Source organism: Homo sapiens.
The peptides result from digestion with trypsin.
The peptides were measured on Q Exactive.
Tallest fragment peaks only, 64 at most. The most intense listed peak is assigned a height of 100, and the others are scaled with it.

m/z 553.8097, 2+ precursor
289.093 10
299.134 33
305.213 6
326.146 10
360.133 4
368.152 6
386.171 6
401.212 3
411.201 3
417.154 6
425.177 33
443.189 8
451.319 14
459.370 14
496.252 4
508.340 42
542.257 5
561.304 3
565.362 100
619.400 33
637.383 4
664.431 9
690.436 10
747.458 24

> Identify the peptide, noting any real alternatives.
1) [Acetyl]-AAGGSGVGGK[TMTpro]: confident

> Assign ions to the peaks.
451.319: y1
508.340: y2
565.362: y3
664.431: y4
299.134: b4
443.189: b6
542.257: b7
368.152: b5-H2O
425.177: b6-H2O
305.213: cleaved tag